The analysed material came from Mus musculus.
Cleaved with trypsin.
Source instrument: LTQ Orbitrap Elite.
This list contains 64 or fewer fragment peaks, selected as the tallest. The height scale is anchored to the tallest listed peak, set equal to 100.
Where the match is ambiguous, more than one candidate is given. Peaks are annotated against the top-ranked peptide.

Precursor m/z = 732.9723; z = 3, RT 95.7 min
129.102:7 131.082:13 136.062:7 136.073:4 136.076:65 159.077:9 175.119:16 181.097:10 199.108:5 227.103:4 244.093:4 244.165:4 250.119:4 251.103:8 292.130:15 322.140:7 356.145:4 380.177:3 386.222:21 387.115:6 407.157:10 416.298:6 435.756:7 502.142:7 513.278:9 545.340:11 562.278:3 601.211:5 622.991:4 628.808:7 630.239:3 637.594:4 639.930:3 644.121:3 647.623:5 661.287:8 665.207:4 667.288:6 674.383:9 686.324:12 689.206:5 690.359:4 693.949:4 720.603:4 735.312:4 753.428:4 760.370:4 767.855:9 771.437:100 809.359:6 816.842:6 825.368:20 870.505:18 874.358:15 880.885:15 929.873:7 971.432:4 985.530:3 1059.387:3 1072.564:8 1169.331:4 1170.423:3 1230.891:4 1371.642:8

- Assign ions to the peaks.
  y1 +R 175.12
y3 +LK 416.30
y4 +E 545.34
y5 +E 674.38
y6 +P 771.44
y6^2+ 386.22
y7 +V 870.51
y7^2+ 435.76
y8 +D 985.53
y9 +S 1072.56
y12^2+ +DS[Phospho]D 735.31
y13^2+ +Y 816.84
y14^2+ +D 874.36
b2 +SA 159.08
b3 +Y 322.14
y6-H2O 753.43
y11-H3PO4^2+ 628.81
y12-H3PO4 1371.64
y12-H3PO4^2+ 686.32
y13-H3PO4^2+ 767.86
y14-H3PO4^2+ 825.37
y15-NH3^2+ 929.87
a2 131.08
int(PE-CO) 199.11
int(PE) 227.10
int(QD) 244.09
int(YQ) 292.13
int(PEE) 356.15
int(YQD) 407.16
immonium Y 136.08

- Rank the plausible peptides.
  SAYQDYDS[Phospho]DSDVPEELKR
How sure: 98%
Competing matches: nothing close

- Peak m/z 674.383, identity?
  m/z 674.383 represents y5, namely the last 5 residues (EELKR), charge 1+.

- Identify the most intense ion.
  m/z 771.437 is labelled y6, which refers to the last 6 residues (PEELKR), charge 1+.